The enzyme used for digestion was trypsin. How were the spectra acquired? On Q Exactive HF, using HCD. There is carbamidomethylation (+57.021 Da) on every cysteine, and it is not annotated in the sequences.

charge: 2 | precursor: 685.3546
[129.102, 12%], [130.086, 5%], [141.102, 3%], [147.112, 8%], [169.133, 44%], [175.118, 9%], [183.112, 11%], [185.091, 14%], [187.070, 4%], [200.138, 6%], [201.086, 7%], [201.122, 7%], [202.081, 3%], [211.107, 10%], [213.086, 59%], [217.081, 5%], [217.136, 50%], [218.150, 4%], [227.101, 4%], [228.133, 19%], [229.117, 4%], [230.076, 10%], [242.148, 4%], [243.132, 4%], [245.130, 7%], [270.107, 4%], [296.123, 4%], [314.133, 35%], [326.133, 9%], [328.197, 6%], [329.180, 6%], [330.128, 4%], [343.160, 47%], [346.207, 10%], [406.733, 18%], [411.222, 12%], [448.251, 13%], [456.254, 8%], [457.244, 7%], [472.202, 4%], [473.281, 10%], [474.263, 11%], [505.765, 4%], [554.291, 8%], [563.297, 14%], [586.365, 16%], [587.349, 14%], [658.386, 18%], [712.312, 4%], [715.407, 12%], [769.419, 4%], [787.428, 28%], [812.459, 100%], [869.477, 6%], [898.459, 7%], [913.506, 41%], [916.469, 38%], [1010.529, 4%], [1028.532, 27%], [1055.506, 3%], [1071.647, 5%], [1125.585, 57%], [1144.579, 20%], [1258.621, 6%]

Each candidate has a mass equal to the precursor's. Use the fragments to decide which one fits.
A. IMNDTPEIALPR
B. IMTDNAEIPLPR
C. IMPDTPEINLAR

Answer: C

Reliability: high, 99%
What each peak is: 175.12 y1 | 185.09 int(PD-CO) | 200.14 int(IN-CO) | 213.09 int(PD) | 217.08 int(DT) | 217.14 a2 | 227.10 int(PE) | 228.13 int(IN) | 243.13 int(EI) | 245.13 b2 | 296.12 int(PDT-H2O) | 314.13 int(PDT) | 406.73 y7²⁺ | 448.25 y8-H2O²⁺ | 456.25 y4-NH3 | 473.28 y4 | 505.77 y9-H2O²⁺ | 554.29 y10-H2O²⁺ | 563.30 y10²⁺ | 586.37 y5 | 715.41 y6 | 812.46 y7 | 913.51 y8 | 1010.53 y9-H2O | 1028.53 y9 | 1125.59 y10